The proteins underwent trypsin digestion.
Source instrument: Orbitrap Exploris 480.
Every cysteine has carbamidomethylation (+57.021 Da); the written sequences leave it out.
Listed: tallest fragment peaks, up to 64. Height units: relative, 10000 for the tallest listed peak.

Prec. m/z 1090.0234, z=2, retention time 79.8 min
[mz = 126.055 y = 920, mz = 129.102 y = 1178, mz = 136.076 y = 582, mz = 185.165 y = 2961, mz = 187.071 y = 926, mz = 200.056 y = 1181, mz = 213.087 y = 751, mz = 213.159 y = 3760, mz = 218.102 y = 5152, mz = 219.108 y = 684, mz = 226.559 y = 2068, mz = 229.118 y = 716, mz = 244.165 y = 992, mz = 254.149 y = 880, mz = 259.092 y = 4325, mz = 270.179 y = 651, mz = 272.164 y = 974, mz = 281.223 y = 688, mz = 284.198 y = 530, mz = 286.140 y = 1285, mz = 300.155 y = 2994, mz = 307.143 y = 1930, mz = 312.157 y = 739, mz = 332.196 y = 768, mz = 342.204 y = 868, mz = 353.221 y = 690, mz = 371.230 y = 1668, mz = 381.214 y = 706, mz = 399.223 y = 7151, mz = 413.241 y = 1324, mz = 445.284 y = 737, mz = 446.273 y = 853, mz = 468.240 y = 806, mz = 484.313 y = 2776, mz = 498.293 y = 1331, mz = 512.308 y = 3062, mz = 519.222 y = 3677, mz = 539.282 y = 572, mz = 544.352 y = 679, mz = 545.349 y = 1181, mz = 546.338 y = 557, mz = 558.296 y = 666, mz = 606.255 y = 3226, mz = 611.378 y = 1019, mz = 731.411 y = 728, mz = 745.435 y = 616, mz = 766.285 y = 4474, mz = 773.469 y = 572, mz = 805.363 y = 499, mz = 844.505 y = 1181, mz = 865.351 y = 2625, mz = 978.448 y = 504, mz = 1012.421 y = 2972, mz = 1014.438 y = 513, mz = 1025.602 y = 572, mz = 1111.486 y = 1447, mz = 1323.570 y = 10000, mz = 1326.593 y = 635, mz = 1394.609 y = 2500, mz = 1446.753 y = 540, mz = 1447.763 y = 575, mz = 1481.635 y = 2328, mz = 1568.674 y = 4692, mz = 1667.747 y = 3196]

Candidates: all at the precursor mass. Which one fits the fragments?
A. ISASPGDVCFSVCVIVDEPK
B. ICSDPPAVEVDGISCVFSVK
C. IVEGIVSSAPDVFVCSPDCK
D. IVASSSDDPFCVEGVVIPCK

Candidate C: IVEGIVSSAPDVFVCSPDCK. Compare the matched b and y ions: 2 for A, 0 for B, 17 for C and 4 for D.

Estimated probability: 99%
What each peak is: y11 1323.570; b4 399.223; y14 1568.674; y6 766.285; b2 213.159; y4 519.222; y5 606.255; y15 1667.747; b5 512.308; internal EGI 300.155; y8 1012.421; a2 185.165; a5 484.313; y7 865.351; y12 1394.609; y13 1481.635; y2 307.143; a4 371.230; y9 1111.486; internal VEG 286.140; y1-H2O 129.102; b6 611.378; internal EG 187.071; b3 342.204; internal PD 213.087; internal PDV 312.157; internal VE 229.118; b4-H2O 381.214; internal PDVFV 558.296; internal GIV 270.179